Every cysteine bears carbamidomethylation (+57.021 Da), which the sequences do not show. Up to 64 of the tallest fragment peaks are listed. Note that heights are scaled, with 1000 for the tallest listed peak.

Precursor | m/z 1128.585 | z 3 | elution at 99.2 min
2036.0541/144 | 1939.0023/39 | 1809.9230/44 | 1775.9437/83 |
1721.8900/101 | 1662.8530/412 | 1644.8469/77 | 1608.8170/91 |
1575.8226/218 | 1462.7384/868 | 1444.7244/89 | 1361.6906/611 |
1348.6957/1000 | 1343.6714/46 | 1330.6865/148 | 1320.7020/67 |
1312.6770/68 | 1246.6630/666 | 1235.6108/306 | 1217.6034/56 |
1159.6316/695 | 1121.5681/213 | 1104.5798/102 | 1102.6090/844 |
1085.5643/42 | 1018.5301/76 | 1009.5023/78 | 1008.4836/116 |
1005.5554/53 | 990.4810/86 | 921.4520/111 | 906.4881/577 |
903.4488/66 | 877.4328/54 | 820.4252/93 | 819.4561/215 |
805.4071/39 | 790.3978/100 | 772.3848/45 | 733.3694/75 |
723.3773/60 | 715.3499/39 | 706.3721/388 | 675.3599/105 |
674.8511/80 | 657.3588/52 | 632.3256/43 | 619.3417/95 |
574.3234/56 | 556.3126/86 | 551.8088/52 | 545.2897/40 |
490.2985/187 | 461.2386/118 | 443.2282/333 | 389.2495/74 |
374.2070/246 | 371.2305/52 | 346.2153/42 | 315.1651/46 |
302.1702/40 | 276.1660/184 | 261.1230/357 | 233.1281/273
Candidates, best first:
* KELSSSTSTSINLPYLSLTDSGPVSLSETLTR - low, 50%
* KELSSSTSTSINLPYLSLTDSGPVSLSETITR - low, 50%
Neutral mass: 3382.733 Da
Ion assignments, taking the likeliest candidate:
| m/z | ion |
|---|---|
| 233.1281 | int PY-CO |
| 261.1230 | int PY |
| 276.1660 | y2 |
| 302.1702 | int TSI |
| 315.1651 | int SIN |
| 371.2305 | b3 |
| 374.2070 | int LPY |
| 389.2495 | y3 |
| 461.2386 | int PYLS |
| 490.2985 | y4 |
| 545.2897 | b5 |
| 551.8088 | y10²⁺ |
| 574.3234 | int PYLSL |
| 619.3417 | y5 |
| 632.3256 | b6 |
| 674.8511 | b13²⁺ |
| 706.3721 | y6 |
| 723.3773 | b14²⁺ |
| 733.3694 | b7 |
| 819.4561 | y7 |
| 903.4488 | b9-H2O |
| 906.4881 | y8 |
| 921.4520 | b9 |
| 990.4810 | b10-H2O |
| 1005.5554 | y9 |
| 1008.4836 | b10 |
| 1018.5301 | y19²⁺ |
| 1102.6090 | y10 |
| 1121.5681 | b11 |
| 1159.6316 | y11 |
| 1217.6034 | b12-H2O |
| 1235.6108 | b12 |
| 1246.6630 | y12 |
| 1320.7020 | a13 |
| 1330.6865 | b13-H2O |
| 1343.6714 | y13-H2O |
| 1348.6957 | b13 |
| 1361.6906 | y13 |
| 1444.7244 | y14-H2O |
| 1462.7384 | y14 |
| 1575.8226 | y15 |
| 1608.8170 | b15 |
| 1644.8469 | y16-H2O |
| 1662.8530 | y16 |
| 1721.8900 | b16 |
| 1775.9437 | y17 |
| 1939.0023 | y18 |
| 2036.0541 | y19 |

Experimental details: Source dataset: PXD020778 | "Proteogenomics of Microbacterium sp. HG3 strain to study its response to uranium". Sample from Microbacterium sp. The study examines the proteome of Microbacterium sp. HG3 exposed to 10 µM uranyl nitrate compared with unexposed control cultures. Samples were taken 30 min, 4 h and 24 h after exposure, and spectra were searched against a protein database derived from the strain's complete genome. Experimental condition: strain: HG3. Protein digestion was performed with trypsin. For these measurements the instrument was Q Exactive HF.